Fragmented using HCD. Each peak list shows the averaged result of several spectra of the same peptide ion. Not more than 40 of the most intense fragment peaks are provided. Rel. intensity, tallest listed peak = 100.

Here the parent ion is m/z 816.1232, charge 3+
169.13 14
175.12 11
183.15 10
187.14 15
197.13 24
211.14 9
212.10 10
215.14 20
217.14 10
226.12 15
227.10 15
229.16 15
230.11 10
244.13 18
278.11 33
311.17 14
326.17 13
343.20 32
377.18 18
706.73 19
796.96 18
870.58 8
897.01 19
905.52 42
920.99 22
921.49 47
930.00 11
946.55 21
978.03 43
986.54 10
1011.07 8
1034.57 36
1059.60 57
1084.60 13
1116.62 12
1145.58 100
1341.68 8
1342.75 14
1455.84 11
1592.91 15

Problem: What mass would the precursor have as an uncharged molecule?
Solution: M = (m/z − 1.00728) × 3 = 2445.348 Da.

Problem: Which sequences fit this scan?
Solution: LTNPEVTVHLEVEDDRLLLIK 99%

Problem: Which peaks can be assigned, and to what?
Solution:
y3^2	187.14
b2-18	197.13
b2	215.14
b3-18	311.17
int. PEV	326.17
y18^3	706.73
y13^2	796.96
y7	870.58
y15^2	897.01
y16^2	946.55
y17^2	1011.07
y18^2	1059.60
y19^2	1116.62
y12	1455.84
y13	1592.91